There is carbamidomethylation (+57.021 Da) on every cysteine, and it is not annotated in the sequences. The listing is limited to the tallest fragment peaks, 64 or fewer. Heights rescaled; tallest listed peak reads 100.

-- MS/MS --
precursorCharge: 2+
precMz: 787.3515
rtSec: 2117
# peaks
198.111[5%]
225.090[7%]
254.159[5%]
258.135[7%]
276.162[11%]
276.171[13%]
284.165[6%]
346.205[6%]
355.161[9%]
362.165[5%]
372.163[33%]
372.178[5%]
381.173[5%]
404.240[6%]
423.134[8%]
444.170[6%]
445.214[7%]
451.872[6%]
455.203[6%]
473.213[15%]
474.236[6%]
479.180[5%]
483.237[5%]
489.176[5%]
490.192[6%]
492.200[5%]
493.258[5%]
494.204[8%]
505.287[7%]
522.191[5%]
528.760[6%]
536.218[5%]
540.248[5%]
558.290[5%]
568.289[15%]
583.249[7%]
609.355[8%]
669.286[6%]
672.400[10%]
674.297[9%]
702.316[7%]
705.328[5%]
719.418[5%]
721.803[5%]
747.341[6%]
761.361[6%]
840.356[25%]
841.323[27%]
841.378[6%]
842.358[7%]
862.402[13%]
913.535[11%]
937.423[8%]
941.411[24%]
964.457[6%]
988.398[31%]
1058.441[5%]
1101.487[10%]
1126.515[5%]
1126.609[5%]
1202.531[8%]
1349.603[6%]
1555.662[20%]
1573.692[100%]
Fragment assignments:
276.17 → y2 +TR
669.29 → y5 +DYD
841.32 → y7 +GD
988.40 → y8 +F
1101.49 → y9 +I
1202.53 → y10 +T
1349.60 → y11 +F
372.16 → b3 +SHF
473.21 → b4 +T
455.20 → b4-H2O
568.29 → b5-H2O
583.25 → b10-H2O^2+
1573.69 → p
Match: SHFTIFGDDYDTR
Conf.: 99%
Next best: none found
Formula: C70H96N18O24
Monoisotopic mass: 1572.6845 Da
Mass error: +2.5 ppm
Share of listed intensity explained: 42%
From protein: UDP-glucose 4-epimerase (CCNA_02466, A0A0H3CAI7)
Taxon: Caulobacter vibrioides
Neutral mass: 1572.688 Da
Order not fixed by the main ion series: S1-H2, G7-D8, D9-D11, T12-R13

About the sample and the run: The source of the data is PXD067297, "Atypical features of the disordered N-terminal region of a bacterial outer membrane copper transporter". Source organism: Caulobacter vibrioides NA1000. The sample: strain: NA1000; medium: PYE. Protease for the digest: trypsin. For these measurements the instrument was timsTOF Pro.